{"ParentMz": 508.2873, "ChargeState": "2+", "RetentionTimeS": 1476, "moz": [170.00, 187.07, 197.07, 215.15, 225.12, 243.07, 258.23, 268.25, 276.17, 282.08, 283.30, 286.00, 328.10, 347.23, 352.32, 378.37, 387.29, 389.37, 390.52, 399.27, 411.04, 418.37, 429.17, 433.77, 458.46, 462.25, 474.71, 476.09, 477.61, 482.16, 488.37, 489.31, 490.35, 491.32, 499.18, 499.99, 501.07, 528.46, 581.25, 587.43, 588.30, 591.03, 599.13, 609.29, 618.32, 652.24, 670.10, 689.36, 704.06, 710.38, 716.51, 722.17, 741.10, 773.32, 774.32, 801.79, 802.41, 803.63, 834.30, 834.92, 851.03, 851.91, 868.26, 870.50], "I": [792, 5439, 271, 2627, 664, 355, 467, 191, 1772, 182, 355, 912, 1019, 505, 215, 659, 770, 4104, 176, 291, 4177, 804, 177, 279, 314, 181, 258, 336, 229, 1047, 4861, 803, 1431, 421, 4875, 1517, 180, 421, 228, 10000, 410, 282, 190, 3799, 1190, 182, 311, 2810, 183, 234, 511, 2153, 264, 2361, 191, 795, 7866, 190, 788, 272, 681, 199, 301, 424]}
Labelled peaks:
ion	m/z
y2+	276.17
y3+	389.37
y4+	488.37
y5+	587.43
y6+	716.51
y7+	773.32
y7++	387.29
b2+	243.07
y2-H2O+	258.23
b2-H2O+	225.12
b6-H2O+	609.29
a2+	215.15
precursor-H2O++	499.18
y3+ 13C	390.52
y4+ 13C	489.31
y5+ 13C	588.30
y7+ 13C	774.32
Proposed peptide: EIGEVVIEK (99%)
Precursor mass error: +0.3 ppm; Intensity explained: 48%; Source protein: Endo-1,4-beta-xylanase A (xynA1_11, A0A136WAY2); Species: Anaerotignum neopropionicum; Observed mass: 1014.560 Da; Order not fixed by the main ion series: E1-I2, E8-K9

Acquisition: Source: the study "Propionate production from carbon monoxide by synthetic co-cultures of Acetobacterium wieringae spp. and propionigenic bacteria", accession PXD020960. Organisms in this study: Acetobacterium wieringae and Anaerotignum neopropionicum DSM 3847. The study asks how a synthetic co-culture of the carboxydotrophic acetogen Acetobacterium wieringae strain JM and the propionigenic Anaerotignum neopropionicum converts carbon monoxide into propionate. Co-cultures grown on CO with acetate were sampled for proteomics at the acetogenic phase (day 4) and at later propionigenic phases (days 11 and 15); gel lanes were cut into slices and measured separately. Digestion enzyme: trypsin. Note that the data were acquired on LTQ Orbitrap with CID fragmentation. Fragment masses are of low resolution, good to about 0.5 m/z.